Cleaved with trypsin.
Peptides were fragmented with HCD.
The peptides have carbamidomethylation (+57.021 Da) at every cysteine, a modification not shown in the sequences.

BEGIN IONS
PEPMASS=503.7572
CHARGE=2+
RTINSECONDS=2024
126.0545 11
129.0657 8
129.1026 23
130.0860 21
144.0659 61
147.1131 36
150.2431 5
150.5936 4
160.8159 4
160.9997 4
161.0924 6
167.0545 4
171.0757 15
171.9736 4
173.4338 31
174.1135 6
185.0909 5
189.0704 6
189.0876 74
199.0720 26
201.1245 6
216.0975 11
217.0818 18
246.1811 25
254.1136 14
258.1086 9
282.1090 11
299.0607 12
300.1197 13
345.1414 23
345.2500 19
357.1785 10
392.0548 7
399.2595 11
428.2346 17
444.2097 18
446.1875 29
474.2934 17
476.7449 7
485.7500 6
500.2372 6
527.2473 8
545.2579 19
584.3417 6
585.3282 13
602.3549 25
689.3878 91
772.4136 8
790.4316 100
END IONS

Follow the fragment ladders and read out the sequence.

The uncharged mass of the precursor at m/z 503.7572 (2+) is 1005.500 Da.

y series, C-terminal residue first, counted from water plus a proton (19.018):
y1 147.1131: +128.0953 = K
y2 246.1811: +99.0680 = V
y3 345.2500: +99.0689 = V
y4 474.2934: +129.0434 = E
y5 602.3549: +128.0615 = Q
y6 689.3878: +87.0329 = S
y7 790.4316: +101.0438 = T
Spacing between the final y ion and MH+: 216.08 = a gap that could be D + T, or E + S

The steps fix [gap 216.08]TSQEVVK, where a mass stands for residues that they leave open.

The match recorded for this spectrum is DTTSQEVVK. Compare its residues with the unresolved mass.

Gap 216.08 -> DT (216.075)
The whole peptide comes to 1005.498 Da, against 1005.500 measured.

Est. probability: 99%
Identified fragments:
147.1131  y1+
246.1811  y2+
345.2500  y3+
474.2934  y4+
602.3549  y5+
689.3878  y6+
790.4316  y7+
217.0818  b2+
129.1026  y1-H2O+
130.0860  y1-NH3+
584.3417  y5-H2O+
585.3282  y5-NH3+
772.4136  y7-H2O+
199.0720  b2-H2O+
300.1197  b3-H2O+
189.0876  a2+
216.0975  int(SQ)
258.1086  int(QE)
345.1414  int(SQE)
357.1785  int(QEV)
444.2097  int(SQEV)
446.1875  int(TSQE)